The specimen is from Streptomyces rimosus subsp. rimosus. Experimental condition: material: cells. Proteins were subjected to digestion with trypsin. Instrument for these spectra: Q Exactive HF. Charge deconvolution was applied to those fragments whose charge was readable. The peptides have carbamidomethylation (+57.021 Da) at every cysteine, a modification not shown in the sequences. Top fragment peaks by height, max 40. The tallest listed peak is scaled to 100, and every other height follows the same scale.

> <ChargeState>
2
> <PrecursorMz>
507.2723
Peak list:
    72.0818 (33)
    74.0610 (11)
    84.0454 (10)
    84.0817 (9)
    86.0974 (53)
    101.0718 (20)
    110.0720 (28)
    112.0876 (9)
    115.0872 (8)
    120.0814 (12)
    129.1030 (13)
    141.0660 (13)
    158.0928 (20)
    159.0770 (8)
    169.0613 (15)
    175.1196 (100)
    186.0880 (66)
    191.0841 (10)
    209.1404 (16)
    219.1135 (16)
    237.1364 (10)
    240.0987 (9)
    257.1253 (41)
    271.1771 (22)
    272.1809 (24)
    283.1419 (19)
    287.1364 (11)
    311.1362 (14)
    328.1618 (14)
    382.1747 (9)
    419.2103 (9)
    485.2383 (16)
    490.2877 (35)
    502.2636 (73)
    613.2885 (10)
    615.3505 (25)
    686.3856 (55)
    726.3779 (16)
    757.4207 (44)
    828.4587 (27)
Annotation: 175.12 = y1 +R; 502.26 = y4 +PTE; 615.35 = y5 +I; 686.39 = y6 +A; 757.42 = y7 +A; 828.46 = y8 +A; 186.09 = b2 +AN; 257.13 = b3 +A; 328.16 = b4 +A; 287.14 = y2-NH3; 485.24 = y4-NH3; 169.06 = b2-NH3; 240.10 = b3-NH3; 311.14 = b4-NH3; 382.17 = b5-NH3; 158.09 = a2; 74.06 = T immonium; 84.05 = E-H2O immonium; 86.10 = L/I immonium; 112.09 = R-NH3 immonium
Likeliest peptide: ANAAAIPTER
ID confidence: confident
Modifications: none; Neutral mass: 1012.530 Da